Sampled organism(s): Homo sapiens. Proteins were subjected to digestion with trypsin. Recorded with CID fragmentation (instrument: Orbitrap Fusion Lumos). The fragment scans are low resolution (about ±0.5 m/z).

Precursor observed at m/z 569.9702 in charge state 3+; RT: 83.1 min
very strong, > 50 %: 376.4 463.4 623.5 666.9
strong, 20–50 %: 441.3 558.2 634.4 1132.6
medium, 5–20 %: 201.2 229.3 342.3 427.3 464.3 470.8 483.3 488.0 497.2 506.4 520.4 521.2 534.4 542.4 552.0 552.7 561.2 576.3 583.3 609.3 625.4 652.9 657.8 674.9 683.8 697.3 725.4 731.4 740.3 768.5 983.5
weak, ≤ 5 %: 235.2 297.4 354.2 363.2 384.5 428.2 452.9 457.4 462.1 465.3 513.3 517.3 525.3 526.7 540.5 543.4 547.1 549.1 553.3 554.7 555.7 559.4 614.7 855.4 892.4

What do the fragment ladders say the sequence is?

The neutral mass is 1706.889 Da for the 3+ precursor at m/z 569.9702.

y series, C-terminal end first, starting from the mass of water plus a proton (19.018):
y1 376.4: +357.4 = K(+229.16)
y2 463.4: +87.0 = S
y3 576.3: +112.9 = L/I
y4 725.4: +149.1 = C(+45.99)
From the last y ion to the intact peptide (MH+): 982.5 = a gap, not read here

b ladder as read from the N-terminus, with a proton (1.007) as the base:
b2 229.3: +228.3 = a gap that may be D + L/I, or E + V, or M + P, or N + N (this step gives no order)
b3 342.3: +113.0 = L/I
b4 441.3: +99.0 = V
b6 697.3: +256.0 = a mass that would fit Q + Q
b7 768.5: +71.2 = A
b8 855.4: +86.9 = S
b9 983.5: +128.1 = Q
b10 1132.6: +149.1 = C(+45.99)
The whole peptide (MH+ - H2O) lies 557.3 above the last b ion, matching a gap, not read here

Together the steps give [gap 228.3]LV[gap 256.0]ASQC[Methylthio]LSK[TMT6plex], with each open stretch written as its mass. Leu and Ile weigh the same, so both are written L.

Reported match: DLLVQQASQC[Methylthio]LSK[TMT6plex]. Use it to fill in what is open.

The gap of 228.3 is DL, calculated 228.111.
The gap of 256.0 is QQ, calculated 256.117.
Peptide mass: 1706.890 Da (calculated).

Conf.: 99%
Fragment matches: 201.2 (a2), 229.3 (b2), 342.3 (b3), 376.4 (y1), 441.3 (b4), 463.4 (y2), 464.3 (y2 M+1), 470.8 (y6++), 506.4 (y7++), 576.3 (y3), 623.5 (b11++), 625.4 (y9-H2O++), 634.4 (y9++), 666.9 (b12++), 674.9 (y10-H2O++), 683.8 (y10++), 697.3 (b6), 725.4 (y4), 768.5 (b7), 855.4 (b8), 983.5 (b9), 1132.6 (b10)